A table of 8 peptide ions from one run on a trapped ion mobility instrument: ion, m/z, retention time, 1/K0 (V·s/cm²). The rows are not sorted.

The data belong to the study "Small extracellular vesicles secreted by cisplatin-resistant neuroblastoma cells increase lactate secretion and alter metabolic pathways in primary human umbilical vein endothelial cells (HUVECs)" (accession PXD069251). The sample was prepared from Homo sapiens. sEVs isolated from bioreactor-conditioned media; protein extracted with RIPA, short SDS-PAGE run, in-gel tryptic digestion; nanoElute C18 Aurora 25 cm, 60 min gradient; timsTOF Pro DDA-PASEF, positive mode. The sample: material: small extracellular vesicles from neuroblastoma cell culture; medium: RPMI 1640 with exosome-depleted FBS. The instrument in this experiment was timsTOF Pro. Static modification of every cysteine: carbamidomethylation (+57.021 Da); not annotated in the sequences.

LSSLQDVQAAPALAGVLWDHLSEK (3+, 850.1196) RT 53.1 min; 1/K0 = 1.120
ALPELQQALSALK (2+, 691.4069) RT 47.2 min; 1/K0 = 1.003
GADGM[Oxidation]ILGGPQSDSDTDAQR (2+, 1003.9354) RT 19.8 min; 1/K0 = 1.123
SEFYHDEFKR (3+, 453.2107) RT 14.6 min; 1/K0 = 0.758
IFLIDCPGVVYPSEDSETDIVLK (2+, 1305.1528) RT 51.4 min; 1/K0 = 1.339
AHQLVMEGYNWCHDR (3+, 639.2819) RT 22.5 min; 1/K0 = 0.911
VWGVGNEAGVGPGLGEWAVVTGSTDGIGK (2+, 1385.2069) RT 51.4 min; 1/K0 = 1.381
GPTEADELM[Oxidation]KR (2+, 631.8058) RT 10.9 min; 1/K0 = 0.936